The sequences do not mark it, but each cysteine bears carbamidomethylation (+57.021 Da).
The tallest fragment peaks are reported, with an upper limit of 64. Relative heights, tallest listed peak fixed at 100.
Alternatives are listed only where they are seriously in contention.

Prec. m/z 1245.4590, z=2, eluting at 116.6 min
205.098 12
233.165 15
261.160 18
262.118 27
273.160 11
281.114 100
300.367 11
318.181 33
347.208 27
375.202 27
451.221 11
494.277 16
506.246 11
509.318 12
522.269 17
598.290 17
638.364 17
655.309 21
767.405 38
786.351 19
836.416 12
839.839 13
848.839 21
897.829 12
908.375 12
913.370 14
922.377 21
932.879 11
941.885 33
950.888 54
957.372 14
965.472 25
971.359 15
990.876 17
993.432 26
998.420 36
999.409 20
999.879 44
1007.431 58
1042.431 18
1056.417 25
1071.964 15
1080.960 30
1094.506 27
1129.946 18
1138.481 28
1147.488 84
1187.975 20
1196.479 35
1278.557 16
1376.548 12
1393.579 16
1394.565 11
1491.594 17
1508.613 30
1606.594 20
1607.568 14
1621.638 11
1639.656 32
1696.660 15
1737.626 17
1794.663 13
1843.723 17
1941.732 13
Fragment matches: {"281.114": "y(2) +FD", "451.221": "y(4) +GL", "598.290": "y(5) +F", "655.309": "y(6) +G", "786.351": "y(7) +M", "509.318": "b(4)", "638.364": "b(5) +E", "767.405": "b(6) +E", "965.472": "b(8)-H3PO4", "1094.506": "b(9)-H3PO4", "1376.548": "b(11)-H3PO4", "1606.594": "b(13)-H3PO4", "1737.626": "b(14)-H3PO4", "1794.663": "b(15)-H3PO4", "897.829": "b(15)-H3PO4++", "1941.732": "b(16)-H3PO4", "971.359": "b(16)-H3PO4++", "999.879": "b(17)-H3PO4++", "1056.417": "b(18)-H3PO4++", "1129.946": "b(19)-H3PO4++", "1196.479": "precursor-H3PO4++", "262.118": "int GFG", "318.181": "int FGL", "375.202": "int GFGL"}
Potential peptides:
#1 DEK(+4.03)K(+4.03)EES(+79.97)EES(+79.97)DDDMGFGLFD (prob. 99%)
Chemical formula: C96H134[2H]8N22O49P2S | Mass error: +1.6 ppm | Cleavages seen: 8 of 19 | Precursor neutral mass: 2488.903 Da | Order taken from the database: D1-K4, S7-D13, G17-L18, F19-D20

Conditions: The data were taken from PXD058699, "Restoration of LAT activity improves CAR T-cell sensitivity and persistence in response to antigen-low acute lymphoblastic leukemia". The sample analysed here came from Homo sapiens. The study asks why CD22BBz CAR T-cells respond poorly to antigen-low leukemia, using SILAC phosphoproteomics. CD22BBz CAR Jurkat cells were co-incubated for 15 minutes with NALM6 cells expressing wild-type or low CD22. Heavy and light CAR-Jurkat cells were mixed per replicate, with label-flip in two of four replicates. Sample details: strain: Jurkat (CD22BBz CAR clone) co-incubated with NALM6; material: cells; time: 15 min co-incubation; extract: phosphopeptides (TiO2 and Fe-NTA enrichment); fraction: high pH fraction 6. Digestion of the proteins employed trypsin. The peptide ions were fragmented by HCD; the mass spectrometer was Q Exactive HF-X.